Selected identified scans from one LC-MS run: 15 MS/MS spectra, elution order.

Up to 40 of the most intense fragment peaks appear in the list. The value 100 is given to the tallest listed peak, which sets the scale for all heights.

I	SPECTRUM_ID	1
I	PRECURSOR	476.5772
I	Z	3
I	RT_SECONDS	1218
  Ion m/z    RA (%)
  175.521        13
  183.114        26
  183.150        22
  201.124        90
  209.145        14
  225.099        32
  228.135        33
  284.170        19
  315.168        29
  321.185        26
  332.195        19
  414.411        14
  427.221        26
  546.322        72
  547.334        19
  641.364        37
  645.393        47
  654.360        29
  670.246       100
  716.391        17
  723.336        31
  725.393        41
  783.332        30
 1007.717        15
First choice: SHSDENIVTLQGK
Estimated confidence: 0.90
Other possibilities: none
Peaks accounted for: 183.114 is internal VT-H2O, 201.124 is internal VT, 225.099 is b2+, 228.135 is internal NI, 315.168 is y3-NH3+, 332.195 is y3+, 546.322 is y5+, 645.393 is y6+, 670.246 is b6+, 783.332 is b7+

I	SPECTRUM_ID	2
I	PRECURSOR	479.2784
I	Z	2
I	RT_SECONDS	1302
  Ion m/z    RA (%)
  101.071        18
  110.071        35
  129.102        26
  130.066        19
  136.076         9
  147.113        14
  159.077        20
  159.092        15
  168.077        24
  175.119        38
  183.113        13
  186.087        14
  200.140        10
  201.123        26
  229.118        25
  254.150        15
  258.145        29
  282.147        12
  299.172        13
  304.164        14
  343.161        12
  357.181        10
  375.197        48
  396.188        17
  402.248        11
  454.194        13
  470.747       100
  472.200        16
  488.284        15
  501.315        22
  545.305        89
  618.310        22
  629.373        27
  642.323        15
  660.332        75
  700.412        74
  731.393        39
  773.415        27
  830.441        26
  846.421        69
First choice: TGVAQVLNR
Estimated confidence: 0.99
Other possibilities: none
Peaks accounted for: 101.071 is Imm-Q, 159.077 is b2+, 175.119 is y1+, 258.145 is b3+, 402.248 is y3+, 501.315 is y4+, 629.373 is y5+, 700.412 is y6+

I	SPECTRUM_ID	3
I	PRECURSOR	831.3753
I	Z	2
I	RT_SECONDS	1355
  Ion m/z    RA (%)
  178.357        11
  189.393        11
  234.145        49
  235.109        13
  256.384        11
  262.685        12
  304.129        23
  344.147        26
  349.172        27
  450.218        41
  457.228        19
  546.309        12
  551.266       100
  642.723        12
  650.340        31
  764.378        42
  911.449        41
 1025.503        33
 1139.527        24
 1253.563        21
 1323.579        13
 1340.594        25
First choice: SSFSNNNFNVTTDSK
Estimated confidence: 0.99
Other possibilities: none
Peaks accounted for: 234.145 is y2+, 235.109 is internal SF, 304.129 is b3-H2O+, 349.172 is y3+, 450.218 is y4+, 551.266 is y5+, 650.340 is y6+, 764.378 is y7+, 911.449 is y8+, 1025.503 is y9+, 1139.527 is y10+, 1253.563 is y11+, 1323.579 is y12-NH3+, 1340.594 is y12+

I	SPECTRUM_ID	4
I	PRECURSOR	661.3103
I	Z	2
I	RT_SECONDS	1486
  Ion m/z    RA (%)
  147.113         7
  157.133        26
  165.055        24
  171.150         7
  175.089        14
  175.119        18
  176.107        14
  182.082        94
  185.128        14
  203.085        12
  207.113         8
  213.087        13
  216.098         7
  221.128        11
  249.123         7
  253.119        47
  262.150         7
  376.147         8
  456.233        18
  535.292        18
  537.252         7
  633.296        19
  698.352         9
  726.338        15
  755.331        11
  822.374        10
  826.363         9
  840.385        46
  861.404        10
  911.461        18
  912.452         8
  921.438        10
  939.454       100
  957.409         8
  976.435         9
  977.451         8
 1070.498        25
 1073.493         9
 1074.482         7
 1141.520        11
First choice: FTPDYYPYQK
Estimated confidence: 0.90
Other possibilities: none
Peaks accounted for: 147.113 is y1+, 221.128 is a2+, 249.123 is b2+, 535.292 is y4+, 537.252 is y8++, 698.352 is y5+, 861.404 is y6+, 976.435 is y7+, 1073.493 is y8+

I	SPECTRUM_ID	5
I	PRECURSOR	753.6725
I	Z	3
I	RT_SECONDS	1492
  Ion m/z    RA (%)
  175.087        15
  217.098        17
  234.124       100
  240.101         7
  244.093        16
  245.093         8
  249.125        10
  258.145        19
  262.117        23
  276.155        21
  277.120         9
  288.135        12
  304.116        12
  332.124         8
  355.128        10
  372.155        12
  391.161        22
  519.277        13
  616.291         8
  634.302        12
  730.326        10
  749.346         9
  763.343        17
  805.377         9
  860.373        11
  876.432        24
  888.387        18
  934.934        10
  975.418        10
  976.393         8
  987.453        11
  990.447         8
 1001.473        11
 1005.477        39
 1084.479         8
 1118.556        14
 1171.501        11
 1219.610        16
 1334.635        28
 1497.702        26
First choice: NFENEQYDTIELEDKDEK
Estimated confidence: 0.99
Other possibilities: none
Peaks accounted for: 234.124 is a2+, 244.093 is internal EN, 245.093 is b2-NH3+, 249.125 is internal FE-CO, 258.145 is y2-H2O+, 262.117 is b2+, 276.155 is y2+, 277.120 is internal FE, 391.161 is b3+, 519.277 is y4+, 616.291 is y5-H2O+, 634.302 is y5+, 749.346 is y12++, 763.343 is y6+, 876.432 is y7+, 934.934 is y15++, 987.453 is y8-H2O+, 990.447 is y16-H2O++, 1005.477 is y8+, 1118.556 is y9+, 1219.610 is y10+, 1334.635 is y11+, 1497.702 is y12+

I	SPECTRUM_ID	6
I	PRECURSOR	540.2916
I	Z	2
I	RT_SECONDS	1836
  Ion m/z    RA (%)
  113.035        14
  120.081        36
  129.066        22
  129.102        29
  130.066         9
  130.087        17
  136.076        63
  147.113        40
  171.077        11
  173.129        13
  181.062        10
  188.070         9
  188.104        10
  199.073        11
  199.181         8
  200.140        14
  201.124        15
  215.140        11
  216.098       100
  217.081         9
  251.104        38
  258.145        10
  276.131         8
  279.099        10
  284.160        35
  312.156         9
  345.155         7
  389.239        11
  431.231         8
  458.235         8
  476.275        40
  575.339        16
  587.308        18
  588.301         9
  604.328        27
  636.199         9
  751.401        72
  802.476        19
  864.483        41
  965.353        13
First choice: TNIFQSLEK
Estimated confidence: 0.99
Other possibilities: none
Peaks accounted for: 120.081 is Imm-F, 129.102 is y1-H2O+, 130.087 is y1-NH3+, 147.113 is y1+, 173.129 is internal SL-CO, 188.104 is a2+, 199.073 is b2-NH3+, 201.124 is internal SL, 216.098 is b2+, 258.145 is y2-H2O+, 312.156 is b3-NH3+, 389.239 is y3+, 476.275 is y4+, 587.308 is y5-NH3+, 604.328 is y5+, 751.401 is y6+, 864.483 is y7+

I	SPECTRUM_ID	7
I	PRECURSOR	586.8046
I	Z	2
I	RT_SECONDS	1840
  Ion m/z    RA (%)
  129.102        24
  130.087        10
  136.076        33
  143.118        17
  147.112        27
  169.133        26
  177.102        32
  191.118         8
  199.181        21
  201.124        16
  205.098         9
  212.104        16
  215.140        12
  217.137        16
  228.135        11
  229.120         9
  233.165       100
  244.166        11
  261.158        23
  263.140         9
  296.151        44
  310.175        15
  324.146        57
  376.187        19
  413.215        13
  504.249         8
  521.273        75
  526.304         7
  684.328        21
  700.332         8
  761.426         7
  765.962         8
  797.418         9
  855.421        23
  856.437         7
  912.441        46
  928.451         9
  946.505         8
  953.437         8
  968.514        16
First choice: FIDIYPNYK
Estimated confidence: 0.99
Other possibilities: none
Peaks accounted for: 129.102 is y1-H2O+, 130.087 is y1-NH3+, 136.076 is Imm-Y, 147.112 is y1+, 201.124 is internal ID-CO, 212.104 is internal PN, 229.120 is internal ID, 233.165 is a2+, 261.158 is b2+, 310.175 is y2+, 376.187 is b3+, 504.249 is y4-NH3+, 521.273 is y4+, 684.328 is y5+, 797.418 is y6+, 912.441 is y7+

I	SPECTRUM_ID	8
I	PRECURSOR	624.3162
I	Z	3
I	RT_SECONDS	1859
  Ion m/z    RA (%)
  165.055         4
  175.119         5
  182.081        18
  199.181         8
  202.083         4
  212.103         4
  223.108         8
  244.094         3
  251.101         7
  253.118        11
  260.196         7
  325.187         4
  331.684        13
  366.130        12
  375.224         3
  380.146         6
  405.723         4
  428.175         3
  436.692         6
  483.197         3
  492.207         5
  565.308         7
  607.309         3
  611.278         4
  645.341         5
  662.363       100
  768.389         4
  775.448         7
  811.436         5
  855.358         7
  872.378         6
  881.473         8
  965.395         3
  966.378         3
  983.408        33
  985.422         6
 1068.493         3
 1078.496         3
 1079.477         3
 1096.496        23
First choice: SGLSHEEDQLIPNLYR
Estimated confidence: 0.90
Other possibilities: none
Peaks accounted for: 175.119 is y1+, 212.103 is internal PN, 244.094 is internal DQ, 325.187 is internal IPN, 331.684 is y5++, 428.175 is b8++, 483.197 is b9-H2O++, 492.207 is b9++, 565.308 is y4+, 611.278 is b6+, 645.341 is y5-NH3+, 662.363 is y5+, 775.448 is y6+, 965.395 is b9-H2O+, 966.378 is b9-NH3+, 983.408 is b9+, 1068.493 is a10+, 1096.496 is b10+

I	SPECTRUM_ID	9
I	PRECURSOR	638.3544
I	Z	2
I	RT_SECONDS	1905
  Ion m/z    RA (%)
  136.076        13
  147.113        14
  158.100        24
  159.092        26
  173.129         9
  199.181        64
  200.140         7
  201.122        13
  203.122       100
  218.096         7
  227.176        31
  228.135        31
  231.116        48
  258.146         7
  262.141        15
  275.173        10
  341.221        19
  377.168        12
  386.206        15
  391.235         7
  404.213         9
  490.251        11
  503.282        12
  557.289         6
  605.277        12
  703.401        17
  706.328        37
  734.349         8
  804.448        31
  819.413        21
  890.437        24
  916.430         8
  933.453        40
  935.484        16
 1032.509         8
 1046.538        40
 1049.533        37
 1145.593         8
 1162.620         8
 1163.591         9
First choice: ILNMTSLVEQK
Estimated confidence: 0.99
Other possibilities: none
Peaks accounted for: 147.113 is y1+, 199.181 is a2+, 227.176 is b2+, 258.146 is y2-NH3+, 275.173 is y2+, 341.221 is b3+, 386.206 is y3-H2O+, 404.213 is y3+, 503.282 is y4+, 703.401 is y6+, 804.448 is y7+, 935.484 is y8+, 1032.509 is y9-NH3+, 1049.533 is y9+, 1145.593 is y10-NH3+, 1162.620 is y10+

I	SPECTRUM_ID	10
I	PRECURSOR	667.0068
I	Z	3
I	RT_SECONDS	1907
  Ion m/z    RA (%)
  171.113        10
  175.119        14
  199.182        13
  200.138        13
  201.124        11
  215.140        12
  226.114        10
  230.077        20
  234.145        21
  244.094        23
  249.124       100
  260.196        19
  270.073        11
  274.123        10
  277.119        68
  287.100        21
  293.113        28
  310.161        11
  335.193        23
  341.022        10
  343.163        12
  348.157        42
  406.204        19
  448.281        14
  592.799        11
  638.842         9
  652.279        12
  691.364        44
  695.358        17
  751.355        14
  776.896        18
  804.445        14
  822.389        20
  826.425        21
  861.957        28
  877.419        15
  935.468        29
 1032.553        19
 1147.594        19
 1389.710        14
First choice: FEAVYNKDDLINEITSK
Estimated confidence: 0.99
Other possibilities: none
Peaks accounted for: 171.113 is internal AV, 215.140 is internal IT, 234.145 is y2+, 244.094 is internal NE, 249.124 is a2+, 277.119 is b2+, 335.193 is y3+, 348.157 is b3+, 448.281 is y4+, 691.364 is y6+, 695.358 is y12++, 776.896 is y13++, 804.445 is y7+, 826.425 is y14++, 861.957 is y15++, 1032.553 is y9+, 1147.594 is y10+, 1389.710 is y12+

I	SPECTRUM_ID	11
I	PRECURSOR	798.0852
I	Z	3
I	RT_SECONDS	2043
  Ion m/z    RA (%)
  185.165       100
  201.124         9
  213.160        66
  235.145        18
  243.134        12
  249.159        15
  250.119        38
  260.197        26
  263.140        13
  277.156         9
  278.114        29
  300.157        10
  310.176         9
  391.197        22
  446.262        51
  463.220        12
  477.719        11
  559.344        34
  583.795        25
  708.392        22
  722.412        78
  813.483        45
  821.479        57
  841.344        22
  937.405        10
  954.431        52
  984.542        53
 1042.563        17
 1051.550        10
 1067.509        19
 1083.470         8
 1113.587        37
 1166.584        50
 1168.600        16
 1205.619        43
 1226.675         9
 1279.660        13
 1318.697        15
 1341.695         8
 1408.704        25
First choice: VLLGTHTSNQDLEYVYIGEIK
Estimated confidence: 0.99
Other possibilities: none
Peaks accounted for: 185.165 is a2+, 213.160 is b2+, 235.145 is internal YV-CO, 243.134 is internal LE, 249.159 is internal YI-CO, 260.197 is y2+, 263.140 is internal YV, 277.156 is internal YI, 300.157 is internal IGE, 446.262 is y4+, 463.220 is internal YIGE, 559.344 is y5+, 583.795 is b11++, 821.479 is y7+, 984.542 is y8+, 1051.550 is b10+, 1113.587 is y9+, 1166.584 is b11+, 1226.675 is y10+, 1279.660 is b12+, 1341.695 is y11+, 1408.704 is b13+
Likely interfering peptide: NYIYNDPSDLLIR (2+, m/z 798.40): 278.114 is b2+, 391.197 is b3+, 813.483 is y7+, 1205.619 is y10+, 1318.697 is y11+

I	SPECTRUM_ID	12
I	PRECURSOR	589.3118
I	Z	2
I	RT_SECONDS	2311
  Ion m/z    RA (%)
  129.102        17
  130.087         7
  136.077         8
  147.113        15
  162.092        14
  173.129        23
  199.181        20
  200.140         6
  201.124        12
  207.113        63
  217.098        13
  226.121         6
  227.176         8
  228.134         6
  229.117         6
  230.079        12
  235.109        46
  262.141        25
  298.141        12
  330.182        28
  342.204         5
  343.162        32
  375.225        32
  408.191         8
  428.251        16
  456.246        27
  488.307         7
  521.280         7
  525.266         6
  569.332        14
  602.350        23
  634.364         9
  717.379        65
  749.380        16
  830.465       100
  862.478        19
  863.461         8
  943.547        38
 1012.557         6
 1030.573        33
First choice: DSIIDILTC[Carbamidomethyl]K
Estimated confidence: 0.90
Other possibilities: none
Peaks accounted for: 129.102 is y1-H2O+, 130.087 is y1-NH3+, 147.113 is y1+, 298.141 is b3-H2O+, 408.191 is y3+, 521.280 is y4+, 634.364 is y5+, 749.380 is y6+, 862.478 is y7+

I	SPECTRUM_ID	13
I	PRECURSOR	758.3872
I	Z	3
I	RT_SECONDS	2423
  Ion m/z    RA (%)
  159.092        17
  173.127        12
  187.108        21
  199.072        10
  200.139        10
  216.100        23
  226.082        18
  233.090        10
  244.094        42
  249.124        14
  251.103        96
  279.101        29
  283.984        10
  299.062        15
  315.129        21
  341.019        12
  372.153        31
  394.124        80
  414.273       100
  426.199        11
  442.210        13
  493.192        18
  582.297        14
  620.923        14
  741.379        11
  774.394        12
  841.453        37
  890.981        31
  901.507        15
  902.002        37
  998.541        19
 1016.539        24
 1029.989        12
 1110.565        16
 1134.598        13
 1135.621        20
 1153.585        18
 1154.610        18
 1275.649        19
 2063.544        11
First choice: DYDVVSSIIQHLDNVDANKK
Estimated confidence: 0.90
Other possibilities: none
Peaks accounted for: 251.103 is a2+, 279.101 is b2+, 394.124 is b3+, 493.192 is b4+, 841.453 is y15++, 890.981 is y16++, 998.541 is y9-H2O+, 1016.539 is y9+, 1153.585 is y10+
Likely interfering peptide: NEAGVPMVNLLHNENIIPGIK (3+, m/z 758.08): 244.094 is b2+, 315.129 is b3+, 372.153 is b4+, 414.273 is y4+, 1275.649 is b12+

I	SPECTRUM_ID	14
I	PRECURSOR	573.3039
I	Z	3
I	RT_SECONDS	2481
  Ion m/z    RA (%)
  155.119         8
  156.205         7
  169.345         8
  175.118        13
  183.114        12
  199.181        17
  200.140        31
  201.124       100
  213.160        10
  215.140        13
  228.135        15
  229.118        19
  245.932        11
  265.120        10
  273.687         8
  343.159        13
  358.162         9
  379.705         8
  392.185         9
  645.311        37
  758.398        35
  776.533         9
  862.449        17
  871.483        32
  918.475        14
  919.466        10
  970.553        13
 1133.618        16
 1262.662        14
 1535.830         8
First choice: DLNIEYVIIGHFER
Estimated confidence: 0.99
Other possibilities: none
Peaks accounted for: 175.118 is y1+, 200.140 is internal LN-CO, 201.124 is a2+, 213.160 is internal VI, 228.135 is internal LN, 229.118 is b2+, 343.159 is b3+, 379.705 is y6++, 392.185 is internal EYV, 645.311 is y5+, 758.398 is y6+, 871.483 is y7+, 970.553 is y8+, 1133.618 is y9+, 1262.662 is y10+

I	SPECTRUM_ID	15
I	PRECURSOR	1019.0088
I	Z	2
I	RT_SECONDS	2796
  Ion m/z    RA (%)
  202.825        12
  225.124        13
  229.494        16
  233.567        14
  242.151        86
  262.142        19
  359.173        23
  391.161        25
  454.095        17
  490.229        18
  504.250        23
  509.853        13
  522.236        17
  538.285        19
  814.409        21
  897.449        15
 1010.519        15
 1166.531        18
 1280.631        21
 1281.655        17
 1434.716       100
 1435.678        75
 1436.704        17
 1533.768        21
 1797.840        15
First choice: IQFDVPFNYVEFLYDK
Estimated confidence: 0.90
Other possibilities: none
Peaks accounted for: 225.124 is b2-NH3+, 242.151 is b2+, 262.142 is y2+, 359.173 is internal PFN, 504.250 is b4+, 522.236 is internal PFNY, 538.285 is y4+, 814.409 is y6+, 1434.716 is y11+, 1533.768 is y12+

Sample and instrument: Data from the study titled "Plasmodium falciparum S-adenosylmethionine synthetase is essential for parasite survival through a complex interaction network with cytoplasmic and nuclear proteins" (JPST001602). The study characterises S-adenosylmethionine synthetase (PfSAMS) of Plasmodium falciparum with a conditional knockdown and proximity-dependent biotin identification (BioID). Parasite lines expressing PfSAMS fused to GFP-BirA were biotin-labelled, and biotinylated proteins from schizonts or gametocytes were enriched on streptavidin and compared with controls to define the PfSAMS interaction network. Recorded for this sample: organism: Plasmodium falciparum; strain: NF54; extract: streptavidin pull-down of biotinylated proteins; method: nanoLC-MS/MS Orbitrap Exploris 480 DDA positive mode. Cleavage enzyme: trypsin. The fragments were produced by HCD.